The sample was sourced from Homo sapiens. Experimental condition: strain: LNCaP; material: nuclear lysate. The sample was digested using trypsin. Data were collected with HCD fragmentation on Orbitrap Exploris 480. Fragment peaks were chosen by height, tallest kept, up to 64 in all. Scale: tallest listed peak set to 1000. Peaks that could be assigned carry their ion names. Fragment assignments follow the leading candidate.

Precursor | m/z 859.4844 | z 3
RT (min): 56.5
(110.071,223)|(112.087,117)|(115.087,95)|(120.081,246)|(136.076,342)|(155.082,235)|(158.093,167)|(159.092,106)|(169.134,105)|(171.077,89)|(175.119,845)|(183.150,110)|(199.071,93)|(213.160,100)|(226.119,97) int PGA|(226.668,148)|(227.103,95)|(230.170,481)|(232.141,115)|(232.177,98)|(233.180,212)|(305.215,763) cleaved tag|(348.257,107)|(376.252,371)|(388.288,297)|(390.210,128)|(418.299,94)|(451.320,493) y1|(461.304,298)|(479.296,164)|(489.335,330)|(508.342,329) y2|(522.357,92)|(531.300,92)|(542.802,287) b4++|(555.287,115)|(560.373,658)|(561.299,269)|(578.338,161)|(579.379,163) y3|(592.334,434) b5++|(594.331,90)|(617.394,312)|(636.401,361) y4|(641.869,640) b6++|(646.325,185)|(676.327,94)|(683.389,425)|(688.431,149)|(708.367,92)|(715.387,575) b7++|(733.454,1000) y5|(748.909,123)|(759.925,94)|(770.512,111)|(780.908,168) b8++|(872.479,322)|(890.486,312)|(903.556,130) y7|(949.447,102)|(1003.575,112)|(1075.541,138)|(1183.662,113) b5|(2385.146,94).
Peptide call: (+304.21)-K(+304.21)DCEVVM(+15.99)MIGLPGAGK(+304.21) (confidence 98%)
Mods: a TMTpro tag on the N-terminus, a TMTpro tag on K1, oxidation on M7 and a TMTpro tag on K16
Molecular formula: C94[13C]21H197N21[15N]6O31S3
Monoisotopic mass: 2575.4358 Da
Precursor error: -1.7 ppm
Explained intensity: 36%
Organism: Homo sapiens
Observed mass: 2575.431 Da
Order not fixed by the main ion series: K1-E4, G10-L11